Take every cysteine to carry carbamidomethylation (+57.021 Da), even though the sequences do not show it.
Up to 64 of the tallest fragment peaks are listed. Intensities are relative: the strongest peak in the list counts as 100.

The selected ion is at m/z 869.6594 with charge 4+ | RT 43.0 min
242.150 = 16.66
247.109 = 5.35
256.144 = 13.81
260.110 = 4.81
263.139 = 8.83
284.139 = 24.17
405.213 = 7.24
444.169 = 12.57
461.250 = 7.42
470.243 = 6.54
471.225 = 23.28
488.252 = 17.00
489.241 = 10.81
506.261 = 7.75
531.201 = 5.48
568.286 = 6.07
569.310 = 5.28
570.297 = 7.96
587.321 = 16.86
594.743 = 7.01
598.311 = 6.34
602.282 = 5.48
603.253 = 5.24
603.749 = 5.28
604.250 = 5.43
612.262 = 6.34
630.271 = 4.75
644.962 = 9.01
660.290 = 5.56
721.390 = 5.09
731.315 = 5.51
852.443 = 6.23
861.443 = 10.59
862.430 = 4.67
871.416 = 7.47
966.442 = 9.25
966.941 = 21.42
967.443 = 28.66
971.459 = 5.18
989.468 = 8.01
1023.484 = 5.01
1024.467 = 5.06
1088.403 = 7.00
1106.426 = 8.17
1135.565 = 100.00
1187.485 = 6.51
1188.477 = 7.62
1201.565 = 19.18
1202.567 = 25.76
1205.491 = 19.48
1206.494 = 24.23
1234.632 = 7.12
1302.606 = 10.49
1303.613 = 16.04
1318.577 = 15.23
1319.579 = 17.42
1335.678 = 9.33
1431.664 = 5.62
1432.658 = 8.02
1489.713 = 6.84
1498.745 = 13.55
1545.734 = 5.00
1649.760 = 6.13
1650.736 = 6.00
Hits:
- TYHTCTTD[Dehydrated]GSVLLIPWCSVTPDYDLHGAWK (10%)
- T[Dehydrated]YHTCTTDGSVLLIPWCSVTPDYDLHGAWK (5%)
- TYHTCTT[Dehydrated]DGSVLLIPWCSVTPDYDLHGAWK (5%)
- TYHTCT[Dehydrated]TDGSVLLIPWCSVTPDYDLHGAWK (5%)
- something unlisted (75%)
Precursor neutral mass: 3474.608 Da
Assignments (best match): 1202.567: y10 13C, 1206.494: b11 13C, 1205.491: b11, 1201.565: y10, 1319.579: b12 13C, 1303.613: y11 13C, 1318.577: b12, 1302.606: y11, 966.442: y16(2+), 1106.426: b10, 1432.658: b13 13C, 461.250: y4, 1088.403: b10-18, 1187.485: b11-18, 598.311: y5, 1431.664: b13, 604.250: b11(2+) 13C2, 247.109: b2-18, 603.749: b11(2+) 13C, 603.253: b11(2+), 971.459: y8-18

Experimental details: This sample is of Equus caballus origin. Sample details: material: seminal plasma. Digestion: trypsin. MS instrument: Q Exactive HF | fragmentation: HCD.